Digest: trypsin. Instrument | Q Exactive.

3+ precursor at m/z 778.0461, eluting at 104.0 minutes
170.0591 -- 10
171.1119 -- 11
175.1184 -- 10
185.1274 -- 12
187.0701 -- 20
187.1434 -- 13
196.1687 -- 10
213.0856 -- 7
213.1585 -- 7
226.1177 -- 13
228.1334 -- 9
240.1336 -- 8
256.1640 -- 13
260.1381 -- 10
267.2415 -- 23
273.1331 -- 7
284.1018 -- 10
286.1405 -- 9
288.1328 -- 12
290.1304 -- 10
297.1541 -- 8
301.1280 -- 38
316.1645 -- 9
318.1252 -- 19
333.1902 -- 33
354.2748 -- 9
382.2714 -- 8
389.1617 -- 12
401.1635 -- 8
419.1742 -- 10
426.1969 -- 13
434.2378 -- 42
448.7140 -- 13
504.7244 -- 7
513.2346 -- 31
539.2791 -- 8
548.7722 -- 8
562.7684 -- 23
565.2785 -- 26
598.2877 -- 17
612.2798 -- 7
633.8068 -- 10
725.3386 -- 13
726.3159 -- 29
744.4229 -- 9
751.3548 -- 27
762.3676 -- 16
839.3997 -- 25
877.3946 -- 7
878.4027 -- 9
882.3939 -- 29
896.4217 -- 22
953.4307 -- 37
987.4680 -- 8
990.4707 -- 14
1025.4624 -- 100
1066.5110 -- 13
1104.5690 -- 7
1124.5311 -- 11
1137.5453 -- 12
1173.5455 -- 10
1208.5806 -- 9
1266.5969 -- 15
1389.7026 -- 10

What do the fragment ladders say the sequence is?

Neutral precursor mass: 2331.116 Da, from m/z 778.0461 at charge 3+.

Stepping through the y ions from the C-terminus, beginning from water plus a proton (19.018):
y2 333.1902: +314.1724 = maybe K + W; order not shown
y3 434.2378: +101.0476 = T
y4 565.2785: +131.0407 = M
y5 751.3548: +186.0763 = W
y6 882.3939: +131.0391 = M
y7 953.4307: +71.0368 = A
y8 1066.5110: +113.0803 = L/I
y9 1137.5453: +71.0343 = A
y10 1208.5806: +71.0353 = A
Intact peptide (MH+) less the final y ion: 1123.54 = a gap of unknown composition

b series, N-terminal end first, starting from the mass of a proton (1.007):
b2 301.1280: +300.1207 = maybe H + Y, or N + W; order not shown
b? 612.2798: +311.1518 = a gap of unknown composition
b? 726.3159: +114.0361 = N
b? 839.3997: +113.0838 = L/I
b? 896.4217: +57.0220 = G
b? 1025.4624: +129.0407 = E
b? 1124.5311: +99.0687 = V
b? 1266.5969: +142.0658 = a gap consistent with A + A

Putting the steps together: {300.1207}{311.1518}NLGEVAALAMWMT{314.1724}. This is not a full sequence. L is written for L/I.

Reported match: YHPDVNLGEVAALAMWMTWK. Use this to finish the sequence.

Gap 300.1207 -> YH (300.122)
Gap 311.1518 -> PDV (311.148)
Gap 314.1724 -> WK (314.174)
Peptide mass: 2331.118 Da (calculated).

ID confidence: very strong, 99%
Labelled peaks: 333.1902 -> y2+ | 434.2378 -> y3+ | 565.2785 -> y4+ | 751.3548 -> y5+ | 882.3939 -> y6+ | 953.4307 -> y7+ | 1066.5110 -> y8+ | 1137.5453 -> y9+ | 1208.5806 -> y10+ | 301.1280 -> b2+ | 612.2798 -> b5+ | 726.3159 -> b6+ | 839.3997 -> b7+ | 896.4217 -> b8+ | 448.7140 -> b8++ | 1025.4624 -> b9+ | 513.2346 -> b9++ | 1124.5311 -> b10+ | 562.7684 -> b10++ | 598.2877 -> b11++ | 1266.5969 -> b12+ | 633.8068 -> b12++ | 316.1645 -> y2-NH3+ | 878.4027 -> b8-H2O+ | 504.7244 -> b9-NH3++ | 273.1331 -> a2+ | 171.1119 -> internal LG | 185.1274 -> internal AL | 187.0701 -> internal GE | 213.0856 -> internal PD | 228.1334 -> internal NL | 256.1640 -> internal AAL | 260.1381 -> internal TW-CO | 286.1405 -> internal GEV | 288.1328 -> internal TW | 290.1304 -> internal MW-CO | 318.1252 -> internal MW | 389.1617 -> internal AMW | 401.1635 -> internal WMT-H2O | 419.1742 -> internal WMT | 426.1969 -> internal PDVN | 539.2791 -> internal PDVNL